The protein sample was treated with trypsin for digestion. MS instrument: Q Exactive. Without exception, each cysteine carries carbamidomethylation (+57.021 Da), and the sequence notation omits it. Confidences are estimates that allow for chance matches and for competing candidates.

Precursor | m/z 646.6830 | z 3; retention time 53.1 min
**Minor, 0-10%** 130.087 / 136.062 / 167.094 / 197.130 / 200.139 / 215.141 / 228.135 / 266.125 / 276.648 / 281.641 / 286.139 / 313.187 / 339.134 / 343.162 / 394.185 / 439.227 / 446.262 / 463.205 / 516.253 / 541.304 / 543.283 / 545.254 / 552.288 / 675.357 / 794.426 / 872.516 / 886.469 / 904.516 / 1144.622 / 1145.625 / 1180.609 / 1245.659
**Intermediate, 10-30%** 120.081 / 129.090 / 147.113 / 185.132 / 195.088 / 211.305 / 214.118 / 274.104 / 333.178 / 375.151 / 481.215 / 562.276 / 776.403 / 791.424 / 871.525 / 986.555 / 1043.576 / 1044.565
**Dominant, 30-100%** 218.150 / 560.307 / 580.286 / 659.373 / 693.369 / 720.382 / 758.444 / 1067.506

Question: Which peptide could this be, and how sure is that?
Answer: GHAQSVITTGDLVVNLDAK
Conf.: 99%
Runners-up: none in contention

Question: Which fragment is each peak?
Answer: {"y(1)-NH3": 130.087, "y(1)": 147.113, "y(3)++": 167.094, "b(2)": 195.088, "internal IT-H2O": 197.130, "y(2)-H2O": 200.139, "internal VN": 214.118, "internal IT": 215.141, "y(2)": 218.150, "internal NL": 228.135, "b(3)": 266.125, "internal TGD": 274.104, "b(6)-H2O++": 281.641, "internal GDL": 286.139, "internal VVN": 313.187, "y(3)": 333.178, "internal NLD": 343.162, "internal TTGD": 375.151, "b(4)": 394.185, "b(9)-H2O++": 439.227, "y(4)": 446.262, "b(5)-H2O": 463.205, "b(5)": 481.215, "y(5)-NH3": 543.283, "a(6)": 552.288, "y(5)": 560.307, "b(6)-H2O": 562.276, "b(6)": 580.286, "y(6)": 659.373, "b(7)-H2O": 675.357, "b(7)": 693.369, "y(7)": 758.444, "b(8)-H2O": 776.403, "b(8)": 794.426, "y(8)": 871.525, "y(9)": 986.555, "y(10)": 1043.576, "b(11)": 1067.506, "y(11)": 1144.622, "y(11) isotope": 1145.625, "b(12)": 1180.609, "y(12)": 1245.659}

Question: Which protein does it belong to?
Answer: Cell cycle response regulator CtrA (ctrA, Q9ZHS1), residues 121 to 139.

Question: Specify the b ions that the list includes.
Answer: b2, b3, b4, b5, b6, b7, b8, b11 and b12.

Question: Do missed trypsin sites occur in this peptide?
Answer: The peptide contains none.

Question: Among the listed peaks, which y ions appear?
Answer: y1, y2, y3, y4, y5, y6, y7, y8, y9, y10, y11 and y12.